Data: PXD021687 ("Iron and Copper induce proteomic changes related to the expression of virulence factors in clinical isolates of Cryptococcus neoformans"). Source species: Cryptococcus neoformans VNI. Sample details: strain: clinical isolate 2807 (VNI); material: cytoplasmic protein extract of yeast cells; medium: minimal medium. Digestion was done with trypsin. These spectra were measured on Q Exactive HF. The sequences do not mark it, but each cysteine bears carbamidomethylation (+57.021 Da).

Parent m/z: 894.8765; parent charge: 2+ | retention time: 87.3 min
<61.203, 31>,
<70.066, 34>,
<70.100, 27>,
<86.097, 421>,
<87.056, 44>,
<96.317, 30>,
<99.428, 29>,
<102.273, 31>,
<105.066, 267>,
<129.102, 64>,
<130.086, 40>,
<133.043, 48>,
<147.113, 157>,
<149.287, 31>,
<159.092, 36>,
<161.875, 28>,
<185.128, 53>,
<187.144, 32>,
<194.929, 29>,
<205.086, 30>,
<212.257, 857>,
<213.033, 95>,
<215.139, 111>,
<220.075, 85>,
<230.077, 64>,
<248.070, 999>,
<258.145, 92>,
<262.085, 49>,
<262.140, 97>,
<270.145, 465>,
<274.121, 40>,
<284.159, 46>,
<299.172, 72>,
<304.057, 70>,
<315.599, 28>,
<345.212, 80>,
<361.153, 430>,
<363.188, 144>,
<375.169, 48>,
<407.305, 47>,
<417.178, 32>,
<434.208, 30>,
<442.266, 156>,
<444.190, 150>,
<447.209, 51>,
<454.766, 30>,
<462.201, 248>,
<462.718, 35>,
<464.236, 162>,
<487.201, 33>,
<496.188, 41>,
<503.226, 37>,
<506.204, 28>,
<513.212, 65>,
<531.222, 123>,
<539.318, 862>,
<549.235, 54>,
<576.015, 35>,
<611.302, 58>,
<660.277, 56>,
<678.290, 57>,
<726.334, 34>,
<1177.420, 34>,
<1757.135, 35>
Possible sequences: {"SCLTSFYGM(+15.99)DFTTDK": 0.99}
Formula: C77H113N17O28S2
Theoretical neutral mass: 1787.7382 Da
Precursor mass error: +0.1 ppm
Intensity explained: 47%
Taxon: Cryptococcus neoformans
Neutral mass: 1787.738 Da
Residues the ladder does not order: S1-C2, F6-M9
Labelled peaks:
<61.203, 31> n/a,
<70.066, 34> n/a,
<70.100, 27> n/a,
<86.097, 421> immonium L/I,
<87.056, 44> n/a,
<96.317, 30> n/a,
<99.428, 29> n/a,
<102.273, 31> n/a,
<105.066, 267> n/a,
<129.102, 64> y1-H2O+,
<130.086, 40> y1-NH3+,
<133.043, 48> immonium C(cam),
<147.113, 157> y1+,
<149.287, 31> n/a,
<159.092, 36> n/a,
<161.875, 28> n/a,
<185.128, 53> n/a,
<187.144, 32> int. LT-CO,
<194.929, 29> n/a,
<205.086, 30> n/a,
<212.257, 857> n/a,
<213.033, 95> n/a,
<215.139, 111> int. LT,
<220.075, 85> a2+,
<230.077, 64> n/a,
<248.070, 999> b2+,
<258.145, 92> n/a,
<262.085, 49> n/a,
<262.140, 97> y2+,
<270.145, 465> n/a,
<274.121, 40> int. CL,
<284.159, 46> n/a,
<299.172, 72> n/a,
<304.057, 70> n/a,
<315.599, 28> n/a,
<345.212, 80> n/a,
<361.153, 430> b3+,
<363.188, 144> y3+,
<375.169, 48> int. CLT,
<407.305, 47> n/a,
<417.178, 32> n/a,
<434.208, 30> a4+,
<442.266, 156> n/a,
<444.190, 150> b4-H2O+,
<447.209, 51> y4-NH3+,
<454.766, 30> n/a,
<462.201, 248> b4+,
<462.718, 35> n/a,
<464.236, 162> y4+,
<487.201, 33> n/a,
<496.188, 41> n/a,
<503.226, 37> n/a,
<506.204, 28> n/a,
<513.212, 65> n/a,
<531.222, 123> b5-H2O+,
<539.318, 862> n/a,
<549.235, 54> b5+,
<576.015, 35> n/a,
<611.302, 58> y5+,
<660.277, 56> n/a,
<678.290, 57> b6-H2O+,
<726.334, 34> y6+,
<1177.420, 34> n/a,
<1757.135, 35> n/a
Probable second peptide in the scan: LANM(+15.99)GITACWIPPPTK, 2+, precursor 893.45. Ions: 185.128 (b2+); 299.172 (b3+); 345.212 (y3+); 442.266 (y4+); 503.226 (b5+); 539.318 (y5+)